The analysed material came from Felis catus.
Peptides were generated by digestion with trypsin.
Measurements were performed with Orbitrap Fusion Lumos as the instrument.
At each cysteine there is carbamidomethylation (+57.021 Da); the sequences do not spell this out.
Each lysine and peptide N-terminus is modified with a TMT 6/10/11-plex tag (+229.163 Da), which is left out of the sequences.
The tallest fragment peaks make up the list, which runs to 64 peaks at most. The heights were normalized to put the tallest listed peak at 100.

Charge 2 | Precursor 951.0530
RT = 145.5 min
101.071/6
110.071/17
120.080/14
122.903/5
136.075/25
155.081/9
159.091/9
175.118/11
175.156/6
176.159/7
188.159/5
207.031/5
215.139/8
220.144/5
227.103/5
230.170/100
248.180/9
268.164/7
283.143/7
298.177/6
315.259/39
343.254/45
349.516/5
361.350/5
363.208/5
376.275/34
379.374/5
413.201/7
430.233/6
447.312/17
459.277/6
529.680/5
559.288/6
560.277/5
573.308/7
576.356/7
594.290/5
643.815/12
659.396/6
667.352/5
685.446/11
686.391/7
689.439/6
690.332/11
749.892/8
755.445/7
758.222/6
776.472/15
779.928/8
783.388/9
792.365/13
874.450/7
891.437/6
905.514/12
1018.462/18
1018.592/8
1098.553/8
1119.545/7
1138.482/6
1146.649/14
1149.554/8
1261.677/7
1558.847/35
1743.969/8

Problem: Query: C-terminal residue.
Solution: Lysine (K).

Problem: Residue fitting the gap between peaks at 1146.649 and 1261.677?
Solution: With a residue mass of 115.027, aspartate (D) matches the gap of 115.028.

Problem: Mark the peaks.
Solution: {"y1 +K": 376.275, "y2 +A": 447.312, "y3 +E": 576.356, "y4 +I": 689.439, "y5 +S": 776.472, "y6 +E": 905.514, "y7 +L": 1018.592, "y8 +Q": 1146.649, "y9 +D": 1261.677, "y12 +PSL": 1558.847, "y12^2+": 779.928, "b1 +I": 343.254, "b5": 755.445, "a1": 315.259, "internal PSL": 298.177, "internal PSLD": 413.201, "Imm-Q": 101.071, "tag ion": 230.170}

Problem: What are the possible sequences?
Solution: IPSLDQLESIEAK (0.99)